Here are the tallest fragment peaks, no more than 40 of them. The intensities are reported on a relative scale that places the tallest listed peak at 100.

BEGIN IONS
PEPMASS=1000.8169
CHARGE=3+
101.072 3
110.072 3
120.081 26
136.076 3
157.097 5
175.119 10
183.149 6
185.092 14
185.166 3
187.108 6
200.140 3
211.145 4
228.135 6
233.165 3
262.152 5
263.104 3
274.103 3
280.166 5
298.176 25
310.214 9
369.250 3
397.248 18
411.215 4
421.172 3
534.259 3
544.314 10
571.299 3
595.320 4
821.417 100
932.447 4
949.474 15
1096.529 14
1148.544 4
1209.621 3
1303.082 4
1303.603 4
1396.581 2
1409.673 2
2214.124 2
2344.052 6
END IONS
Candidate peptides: {"SPIVFIGTGEHFDDFELFQPESFVSR": "90%"}
Modified residues: none | Molecular formula: C140H198N32O42 | Calculated mass: 2999.4341 Da | Precursor error: -1.8 ppm | Source protein: Signal recognition particle 54 kDa protein (Tb11.02.3070, Q385M8) | Species: Trypanosoma brucei
Annotation:
175.119,y1 +R
262.152,y2 +S
595.320,y5 +SFV
821.417,y7 +PE
411.215,y7²⁺
949.474,y8 +Q
1209.621,y10 +LF
2344.052,y20
185.092,b2 +SP
298.176,b3 +I
397.248,b4 +V
544.314,b5 +F
932.447,y8-NH3
280.166,b3-H2O
157.097,a2
369.250,a4
183.149,int(PI-CO)
187.108,int(VS)
211.145,int(PI)
263.104,int(FD)
310.214,int(PIV)
101.072,immonium Q
110.072,immonium H
120.081,immonium F

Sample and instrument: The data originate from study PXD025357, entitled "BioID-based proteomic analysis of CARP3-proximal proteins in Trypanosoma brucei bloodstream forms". The biological material was derived from Trypanosoma brucei. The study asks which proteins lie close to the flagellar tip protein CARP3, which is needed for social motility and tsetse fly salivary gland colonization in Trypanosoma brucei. Digestion: trypsin. The instrument was Q Exactive. Charge deconvolution was applied to those fragments whose charge was readable.